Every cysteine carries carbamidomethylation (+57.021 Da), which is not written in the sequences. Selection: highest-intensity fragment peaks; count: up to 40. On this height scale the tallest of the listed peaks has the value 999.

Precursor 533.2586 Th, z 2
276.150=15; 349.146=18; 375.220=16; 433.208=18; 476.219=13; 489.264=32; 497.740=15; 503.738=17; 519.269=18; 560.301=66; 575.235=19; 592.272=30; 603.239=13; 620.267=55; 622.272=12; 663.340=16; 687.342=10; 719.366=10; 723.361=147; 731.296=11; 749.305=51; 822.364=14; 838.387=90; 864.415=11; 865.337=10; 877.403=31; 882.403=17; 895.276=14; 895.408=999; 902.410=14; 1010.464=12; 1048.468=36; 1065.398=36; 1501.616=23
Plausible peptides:
- AVGDYANVEK	99%
Modifications: none
Formula: C46H72N12O17
Calculated mass: 1064.5138 Da
Error: -10.5 ppm
Backbone bonds with an ion: 8 of 9
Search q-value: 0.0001
Protein match: NADP-dependent mannitol dehydrogenase (PDIGIT_LOCUS2583, A0A9W4U528)
Ion assignments: 276.15 [y2], 349.15 [int YAN], 375.22 [y3], 489.26 [y4], 497.74 [y9^2], 560.30 [y5], 723.36 [y6], 838.39 [y7], 877.40 [y8-H2O], 895.41 [y8]

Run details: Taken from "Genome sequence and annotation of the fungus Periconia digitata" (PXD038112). The analysed material came from Periconia digitata. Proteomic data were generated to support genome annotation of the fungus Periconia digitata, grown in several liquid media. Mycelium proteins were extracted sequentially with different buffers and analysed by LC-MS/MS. Recorded for this sample: strain: Y3 (CNCM I-4278); material: mycelium. Digest: trypsin. The data come from timsTOF Pro.